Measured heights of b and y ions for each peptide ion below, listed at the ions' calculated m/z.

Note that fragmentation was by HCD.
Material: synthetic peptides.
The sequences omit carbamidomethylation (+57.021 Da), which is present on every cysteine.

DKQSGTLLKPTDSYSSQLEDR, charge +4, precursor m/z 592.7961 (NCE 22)
175.119 / 66 y1+
266.640 / 98 y4++
290.146 / 131 y2+
330.669 / 82 y5++
374.185 / 295 y6++
417.701 / 213 y7++
419.188 / 639 y3+
457.909 / 16 b13+++
499.233 / 16 y8++
512.263 / 49 b14+++
532.273 / 935 y4+
541.274 / 377 b15+++
570.284 / 16 b16+++
612.971 / 33 b17+++
617.289 / 33 b6+
642.843 / 164 b12++
650.665 / 98 b18+++
660.331 / 377 y5+
686.359 / 1000 b13++
730.373 / 115 b7+
747.363 / 524 y6+
767.891 / 935 b14++
811.407 / 475 b15++
834.395 / 394 y7+
843.457 / 180 b8+
854.923 / 148 b16++
918.952 / 394 b17++

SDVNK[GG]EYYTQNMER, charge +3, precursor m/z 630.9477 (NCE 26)
175.119 / 100 y1+
203.066 / 260 b2+
302.135 / 150 b3+
304.162 / 100 y2+
339.155 / 40 y5++
389.679 / 150 y6++
394.183 / 30 b6++
416.178 / 60 b4+
435.202 / 180 y3+
471.211 / 90 y7++
475.714 / 30 b7++
549.245 / 630 y4+
552.743 / 40 y8++
557.246 / 30 b8++
607.770 / 40 b9++
658.315 / 120 b5+
677.304 / 670 y5+
738.333 / 230 y10++
778.351 / 1000 y6+
787.358 / 300 b6+
794.341 / 20 b12++
795.354 / 340 y11++
844.888 / 170 y12++
902.402 / 40 y13++
941.415 / 430 y7+
950.421 / 270 b7+
1104.478 / 180 y8+
1113.485 / 90 b8+
1214.532 / 30 b9+
1233.521 / 100 y9+

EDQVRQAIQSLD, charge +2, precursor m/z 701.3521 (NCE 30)
247.129 / 290 y2+
334.161 / 150 y3+
373.135 / 170 b3+
414.204 / 210 b7++
462.219 / 150 y4+
470.746 / 190 b8++
534.775 / 190 b9++
578.291 / 340 b10++
756.363 / 80 b6+
827.401 / 420 b7+
930.500 / 100 y8+
940.485 / 1000 b8+
1029.569 / 100 y9+
1068.543 / 530 b9+
1155.575 / 340 b10+

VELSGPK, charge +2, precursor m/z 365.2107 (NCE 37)
147.113 / 260 y1+
229.118 / 270 b2+
244.166 / 1000 y2+
301.187 / 770 y3+
388.219 / 640 y4+
501.303 / 310 y5+
630.346 / 160 y6+

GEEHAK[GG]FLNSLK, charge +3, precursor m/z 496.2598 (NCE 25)
147.113 / 120 y1+
187.071 / 260 b2+
260.197 / 40 y2+
287.682 / 40 y5++
347.229 / 100 y3+
361.216 / 50 y6++
383.678 / 350 b6++
453.173 / 60 b4+
457.212 / 180 b7++
461.272 / 400 y4+
482.285 / 100 y7++
513.754 / 100 b8++
517.803 / 60 y8++
524.210 / 100 b5+
570.775 / 20 b9++
574.356 / 430 y5+
586.333 / 190 y9++
614.291 / 30 b10++
650.854 / 1000 y10++
670.833 / 30 b11++
715.375 / 140 y11++
721.424 / 530 y6+
766.348 / 90 b6+
913.416 / 40 b7+
963.562 / 20 y7+
1034.599 / 50 y8+

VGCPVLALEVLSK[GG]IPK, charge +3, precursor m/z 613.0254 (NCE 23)
147.113 / 20 y1+
157.097 / 60 b2+
244.166 / 250 y2+
317.128 / 400 b3+
343.713 / 10 y5++
357.250 / 90 y3+
400.255 / 40 y6++
449.790 / 50 y7++
513.249 / 30 b5+
514.311 / 30 y8++
570.853 / 20 y9++
599.388 / 90 y4+
606.372 / 20 y10++
626.333 / 50 b6+
662.914 / 30 y11++
686.420 / 340 y5+
697.370 / 100 b7+
712.448 / 20 y12++
740.913 / 30 b13++
760.974 / 1000 y13++
797.455 / 50 b14++
799.504 / 210 y6+
810.454 / 80 b8+
840.990 / 230 y14++
869.500 / 320 y15++
898.572 / 100 y7+
939.497 / 170 b9+
1027.615 / 50 y8+
1038.565 / 100 b10+
1140.699 / 10 y9+
1151.649 / 20 b11+
1211.736 / 10 y10+

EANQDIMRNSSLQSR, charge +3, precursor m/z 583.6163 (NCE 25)
175.119 / 20 y1+
201.087 / 60 b2+
262.151 / 50 y2+
315.130 / 10 b3+
390.210 / 170 y3+
474.254 / 400 y8++
503.294 / 200 y4+
539.775 / 770 y9++
590.326 / 300 y5+
596.317 / 550 y10++
653.830 / 1000 y11++
677.358 / 110 y6+
717.860 / 430 y12++
774.881 / 630 y13++
791.401 / 100 y7+
810.400 / 110 y14++

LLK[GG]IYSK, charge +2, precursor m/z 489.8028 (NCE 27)
147.113 / 80 y1+
227.175 / 230 b2+
234.145 / 160 y2+
376.719 / 60 y5++
397.208 / 170 y3+
433.261 / 220 y6++
469.313 / 180 b3+
510.292 / 240 y4+
582.397 / 60 b4+
745.461 / 50 b5+
752.430 / 1000 y5+
832.493 / 30 b6+
865.514 / 340 y6+

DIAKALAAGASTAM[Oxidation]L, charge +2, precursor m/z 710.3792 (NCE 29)
132.102 / 20 y1+
229.118 / 170 b2+
279.137 / 1000 y2+
300.155 / 80 b3+
350.174 / 280 y3+
377.727 / 10 b8++
406.237 / 110 b9++
428.250 / 70 b4+
441.756 / 300 b10++
451.222 / 90 y4+
485.272 / 50 b11++
499.287 / 220 b5+
535.796 / 10 b12++
538.254 / 110 y5+
571.314 / 30 b13++
609.291 / 40 y6+
612.372 / 240 b6+
644.832 / 10 b14++
666.313 / 100 y7+
683.409 / 190 b7+
737.350 / 100 y8+
754.446 / 170 b8+
808.387 / 70 y9+
811.467 / 130 b9+
882.504 / 210 b10+
969.536 / 60 b11+
1070.584 / 40 b12+
1120.603 / 20 y12+
1141.621 / 90 b13+
1191.640 / 30 y13+
1288.657 / 20 b14+

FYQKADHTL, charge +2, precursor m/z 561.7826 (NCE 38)
132.102 / 240 y1+
233.150 / 720 y2+
284.150 / 560 b4++
311.139 / 600 b2+
370.208 / 680 y3+
439.198 / 280 b3+
485.235 / 160 y4+
556.273 / 440 y5+
684.367 / 1000 y6+
812.426 / 360 y7+
890.416 / 240 b7+
975.489 / 280 y8+

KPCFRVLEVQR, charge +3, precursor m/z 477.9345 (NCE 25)
175.119 / 30 y1+
226.155 / 10 b2+
402.246 / 20 y3+
515.779 / 10 b8++
523.809 / 20 y8++
531.289 / 20 y4+
565.313 / 10 b9++
603.824 / 130 y9++
629.342 / 10 b10++
652.351 / 1000 y10++

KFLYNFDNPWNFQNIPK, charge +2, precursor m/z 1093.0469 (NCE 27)
147.113 / 60 y1+
244.166 / 1000 y2+
276.171 / 30 b2+
357.250 / 110 y3+
389.255 / 130 b3+
471.293 / 130 y4+
552.318 / 130 b4+
599.351 / 110 y5+
666.361 / 70 b5+
720.341 / 30 b11++
746.420 / 130 y6+
793.875 / 70 b12++
813.429 / 140 b6+
857.904 / 70 b13++
860.462 / 130 y7+
914.926 / 160 b14++
928.456 / 360 b7+
955.465 / 20 y15++
971.468 / 250 b15++
1042.499 / 280 b8+
1046.542 / 60 y8+
1139.552 / 30 b9+
1143.595 / 480 y9+
1257.637 / 290 y10+
1325.631 / 100 b10+
1372.664 / 180 y11+
1439.674 / 120 b11+
1519.733 / 110 y12+
1586.743 / 120 b12+
1714.801 / 30 b13+
1796.839 / 120 y14+
1828.844 / 50 b14+
1909.923 / 30 y15+
1941.928 / 240 b15+

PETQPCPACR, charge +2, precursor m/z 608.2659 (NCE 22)
175.119 / 30 y1+
227.103 / 240 b2+
328.150 / 90 b3+
380.665 / 50 y6++
444.694 / 20 y7++
456.209 / 490 b4+
495.218 / 90 y8++
503.239 / 100 y4+
553.262 / 20 b5+
559.740 / 20 y9++
663.270 / 40 y5+
713.292 / 50 b6+
760.323 / 1000 y6+
888.381 / 90 y7+
989.429 / 260 y8+
1041.413 / 20 b9+
1118.472 / 30 y9+

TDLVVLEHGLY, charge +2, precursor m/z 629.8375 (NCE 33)
182.081 / 280 y1+
217.082 / 840 b2+
295.165 / 20 y2+
330.166 / 1000 b3+
429.234 / 280 b4+
482.759 / 30 b9++
489.246 / 610 y4+
528.303 / 70 b5+
618.288 / 170 y5+
731.372 / 410 y6+
830.441 / 910 y7+
907.488 / 30 b8+
929.509 / 440 y8+
964.510 / 180 b9+
1042.593 / 180 y9+
1077.594 / 90 b10+
1157.620 / 50 y10+